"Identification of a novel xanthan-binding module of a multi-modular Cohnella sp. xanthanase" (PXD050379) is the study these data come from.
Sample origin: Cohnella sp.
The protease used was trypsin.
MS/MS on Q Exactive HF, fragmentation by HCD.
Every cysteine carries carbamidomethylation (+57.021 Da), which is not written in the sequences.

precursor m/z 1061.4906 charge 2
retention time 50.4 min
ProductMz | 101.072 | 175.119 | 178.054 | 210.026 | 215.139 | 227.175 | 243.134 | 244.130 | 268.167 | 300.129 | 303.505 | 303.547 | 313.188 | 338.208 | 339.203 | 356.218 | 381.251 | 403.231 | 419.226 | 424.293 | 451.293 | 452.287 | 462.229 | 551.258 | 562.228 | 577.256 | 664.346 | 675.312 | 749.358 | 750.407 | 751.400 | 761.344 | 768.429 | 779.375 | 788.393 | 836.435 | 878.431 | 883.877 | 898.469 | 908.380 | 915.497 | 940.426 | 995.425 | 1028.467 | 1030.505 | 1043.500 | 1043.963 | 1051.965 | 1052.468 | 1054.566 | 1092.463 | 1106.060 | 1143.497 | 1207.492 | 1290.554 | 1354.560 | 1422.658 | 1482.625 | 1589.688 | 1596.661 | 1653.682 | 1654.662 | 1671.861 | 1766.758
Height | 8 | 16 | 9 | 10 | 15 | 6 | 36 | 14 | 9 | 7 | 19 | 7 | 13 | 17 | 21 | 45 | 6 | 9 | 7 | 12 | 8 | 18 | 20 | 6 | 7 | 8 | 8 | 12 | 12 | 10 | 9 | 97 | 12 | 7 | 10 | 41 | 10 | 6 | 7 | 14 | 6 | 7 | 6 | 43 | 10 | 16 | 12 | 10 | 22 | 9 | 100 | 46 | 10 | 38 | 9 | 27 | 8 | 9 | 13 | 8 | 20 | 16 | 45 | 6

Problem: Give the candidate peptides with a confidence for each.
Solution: EILLGNQFDPSM(+15.99)PSDSAER, 99%

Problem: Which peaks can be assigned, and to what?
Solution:
175.12 → y(1)
462.23 → y(4)
577.26 → y(5)
761.34 → y(7)
908.38 → y(8)
995.43 → y(9)
1092.46 → y(10)
1207.49 → y(11)
1354.56 → y(12)
1482.63 → y(13)
1596.66 → y(14)
1653.68 → y(15)
1766.76 → y(16)
883.88 → y(16)++
940.43 → y(17)++
243.13 → b(2)
356.22 → b(3)
768.43 → b(7)
915.50 → b(8)
1028.47 → y(10)-CH4SO
1143.50 → y(11)-CH4SO
1290.55 → y(12)-CH4SO
1589.69 → y(15)-CH4SO
338.21 → b(3)-H2O
451.29 → b(4)-H2O
750.41 → b(7)-H2O
751.40 → b(7)-NH3
898.47 → b(8)-NH3
215.14 → a(2)
227.18 → internal IL
300.13 → internal GNQ
101.07 → Imm-Q

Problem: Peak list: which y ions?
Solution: y1, y4, y5, y7, y8, y9, y10, y11, y12, y13, y14, y15, y16 and y17.